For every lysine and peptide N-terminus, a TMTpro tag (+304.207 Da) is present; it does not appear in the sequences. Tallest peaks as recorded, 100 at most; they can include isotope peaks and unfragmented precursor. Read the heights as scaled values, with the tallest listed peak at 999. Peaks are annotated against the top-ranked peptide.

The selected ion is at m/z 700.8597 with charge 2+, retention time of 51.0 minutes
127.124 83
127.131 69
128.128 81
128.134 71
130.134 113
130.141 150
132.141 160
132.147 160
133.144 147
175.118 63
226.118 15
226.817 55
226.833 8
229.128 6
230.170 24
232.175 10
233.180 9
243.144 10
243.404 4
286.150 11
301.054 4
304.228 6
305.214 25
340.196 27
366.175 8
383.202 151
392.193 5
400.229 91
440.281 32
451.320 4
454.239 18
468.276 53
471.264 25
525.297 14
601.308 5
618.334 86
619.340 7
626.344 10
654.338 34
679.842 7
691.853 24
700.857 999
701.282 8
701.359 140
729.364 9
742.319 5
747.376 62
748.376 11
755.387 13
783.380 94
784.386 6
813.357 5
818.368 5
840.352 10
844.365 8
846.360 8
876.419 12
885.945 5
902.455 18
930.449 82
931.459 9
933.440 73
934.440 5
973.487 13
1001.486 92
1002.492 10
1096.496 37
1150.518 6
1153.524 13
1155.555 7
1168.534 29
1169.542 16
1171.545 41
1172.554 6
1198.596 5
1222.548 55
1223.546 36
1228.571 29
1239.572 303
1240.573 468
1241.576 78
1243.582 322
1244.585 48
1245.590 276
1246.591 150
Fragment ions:
| m/z | ion |
|---|---|
| 127.124 | reporter ion |
| 127.131 | reporter ion |
| 128.128 | reporter ion |
| 128.134 | reporter ion |
| 130.134 | reporter ion |
| 130.141 | reporter ion |
| 132.141 | reporter ion |
| 132.147 | reporter ion |
| 133.144 | reporter ion |
| 175.118 | y1 |
| 226.118 | internal APG |
| 229.128 | y2-NH3 |
| 286.150 | y3-NH3 |
| 305.214 | cleaved tag |
| 383.202 | y4-NH3 |
| 400.229 | y4 |
| 440.281 | a1 |
| 454.239 | y5-NH3 |
| 468.276 | b1 |
| 471.264 | y5 |
| 525.297 | b2 |
| 601.308 | y6-NH3 |
| 618.334 | y6 |
| 619.340 | y6 isotope |
| 626.344 | a3 |
| 654.338 | b3 |
| 691.853 | parent-H2O²⁺ |
| 700.857 | parent²⁺ |
| 701.359 | parent²⁺ isotope |
| 729.364 | y7-H2O |
| 747.376 | y7 |
| 748.376 | y7 isotope |
| 755.387 | a4 |
| 783.380 | b4 |
| 784.386 | b4 isotope |
| 876.419 | y8 |
| 902.455 | a5 |
| 930.449 | b5 |
| 931.459 | b5 isotope |
| 933.440 | y9 |
| 934.440 | y9 isotope |
| 973.487 | a6 |
| 1001.486 | b6 |
| 1002.492 | b6 isotope |
| 1155.555 | b8 |
Likeliest peptide: YGEEFAPGAR, confident, 99%
Calculated mass: 1399.7057 Da
Mass error: -0.6 ppm
Protein match: Porin domain-containing protein (Bd1015, Q6MP51)
Protein positions: 332-341
Protein's organism: Bdellovibrio bacteriovorus
Precursor neutral mass: 1399.705 Da
Stretches of unproven order: P7-G8

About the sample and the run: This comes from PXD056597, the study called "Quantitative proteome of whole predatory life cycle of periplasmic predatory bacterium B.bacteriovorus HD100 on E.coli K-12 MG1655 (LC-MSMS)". Species: Bdellovibrio bacteriovorus HD100. Sample conditions: strain: HD100 and K-12 MG1655; material: cell pellet; genotype: wild type; medium: Ca/HEPES buffer. Enzymatic digestion was performed using trypsin. Data acquired on Orbitrap Fusion Lumos.